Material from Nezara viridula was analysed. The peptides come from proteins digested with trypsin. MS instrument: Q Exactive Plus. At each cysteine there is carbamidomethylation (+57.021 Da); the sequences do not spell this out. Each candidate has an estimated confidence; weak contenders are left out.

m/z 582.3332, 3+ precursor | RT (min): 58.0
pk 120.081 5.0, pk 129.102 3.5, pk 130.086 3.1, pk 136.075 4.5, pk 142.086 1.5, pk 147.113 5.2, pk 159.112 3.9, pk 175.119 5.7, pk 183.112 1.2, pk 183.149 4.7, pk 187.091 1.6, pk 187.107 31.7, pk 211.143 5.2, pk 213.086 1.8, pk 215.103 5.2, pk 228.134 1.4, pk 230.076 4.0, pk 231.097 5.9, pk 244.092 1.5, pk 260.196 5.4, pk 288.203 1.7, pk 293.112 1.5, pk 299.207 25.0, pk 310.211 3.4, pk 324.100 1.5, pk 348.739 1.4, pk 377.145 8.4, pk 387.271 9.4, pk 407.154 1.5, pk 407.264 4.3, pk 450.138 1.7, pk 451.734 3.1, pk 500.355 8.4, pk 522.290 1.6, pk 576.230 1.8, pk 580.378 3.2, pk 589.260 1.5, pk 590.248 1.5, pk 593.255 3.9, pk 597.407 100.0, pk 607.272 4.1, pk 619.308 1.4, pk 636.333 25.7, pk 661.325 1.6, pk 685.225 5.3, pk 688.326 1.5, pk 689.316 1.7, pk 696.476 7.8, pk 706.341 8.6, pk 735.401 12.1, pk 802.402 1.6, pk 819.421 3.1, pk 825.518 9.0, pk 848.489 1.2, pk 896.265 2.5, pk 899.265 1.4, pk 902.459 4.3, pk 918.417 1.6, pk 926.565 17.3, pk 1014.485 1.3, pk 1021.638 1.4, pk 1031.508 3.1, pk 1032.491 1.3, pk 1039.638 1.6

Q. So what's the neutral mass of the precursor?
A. Mass (neutral) 1743.978 Da, computed as (m/z − 1.00728) × 3.

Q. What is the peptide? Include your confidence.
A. VSYENLLTEVPLVIR [0.99]

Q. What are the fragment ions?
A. y5 = 597.407, b2 = 187.107, y5²⁺ = 299.207, y8 = 926.565, y3 = 387.271, y7 = 825.518, b6 = 706.341, y4 = 500.355, y6 = 696.476, internal-TE = 231.097, y1 = 175.119, internal-PL = 211.143, internal-PL-CO = 183.149, Y immonium = 136.075, b8-H2O = 902.459, a2 = 159.112, b5 = 593.255, internal-VPL = 310.211, y5-NH3 = 580.378, b7 = 819.421, b9-H2O = 1031.508, b5-NH3 = 576.230, internal-TE-H2O = 213.086, y2 = 288.203, b6-NH3 = 689.316, b7-NH3 = 802.402, b6-H2O = 688.326, internal-YEN = 407.154, internal-YE = 293.112, internal-EN = 244.092, y9-H2O = 1021.638, internal-NL = 228.134, y6²⁺ = 348.739, b9-NH3 = 1032.491

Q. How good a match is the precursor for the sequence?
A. Calc. m/z 582.3330, error +0.4 ppm.

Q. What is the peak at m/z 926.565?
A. Peak m/z 926.565 -> y8: the last 8 residues (TEVPLVIR), charge 1+.